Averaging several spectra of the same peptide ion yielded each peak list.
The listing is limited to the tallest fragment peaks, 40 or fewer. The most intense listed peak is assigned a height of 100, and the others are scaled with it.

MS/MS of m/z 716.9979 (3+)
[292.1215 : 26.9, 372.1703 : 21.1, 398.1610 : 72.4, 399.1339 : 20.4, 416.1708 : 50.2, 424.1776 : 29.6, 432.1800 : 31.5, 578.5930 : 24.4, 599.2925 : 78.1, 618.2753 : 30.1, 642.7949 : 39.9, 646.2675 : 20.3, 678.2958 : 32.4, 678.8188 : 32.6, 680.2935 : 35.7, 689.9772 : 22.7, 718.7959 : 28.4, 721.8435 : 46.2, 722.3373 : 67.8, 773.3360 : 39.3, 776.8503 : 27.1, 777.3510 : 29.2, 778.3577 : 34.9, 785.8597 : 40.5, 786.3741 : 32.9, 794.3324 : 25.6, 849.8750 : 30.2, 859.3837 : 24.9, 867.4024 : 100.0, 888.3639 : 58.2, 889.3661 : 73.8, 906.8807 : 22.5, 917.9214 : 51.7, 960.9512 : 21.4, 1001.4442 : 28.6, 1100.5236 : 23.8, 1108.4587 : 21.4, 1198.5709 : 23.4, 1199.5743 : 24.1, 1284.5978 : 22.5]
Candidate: NDSVYQSASPVIDSNSSNHK
How sure: firm
Modified residues: none
Elemental formula: C88H137N27O36
Backbone bonds with an ion: 10 of 19
Order not fixed by the main ion series: N1-V4, S14-K20
Interpreted peaks: 292.1215 [int(YQ)] | 398.1610 [b_4-H2O] | 399.1339 [b_4-NH3] | 416.1708 [b_4] | 599.2925 [y_11²⁺] | 642.7949 [y_12²⁺] | 678.2958 [y_13²⁺] | 721.8435 [y_14²⁺] | 722.3373 [y_14²⁺ iso1] | 773.3360 [y_7] | 776.8503 [y_15-H2O²⁺] | 777.3510 [y_15-NH3²⁺] | 785.8597 [y_15²⁺] | 786.3741 [y_15²⁺ iso1] | 794.3324 [b_7] | 867.4024 [y_16²⁺] | 888.3639 [y_8] | 1001.4442 [y_9] | 1100.5236 [y_10] | 1284.5978 [y_12]

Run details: The sample was sourced from Zea mays. Method used for fragmentation: CID.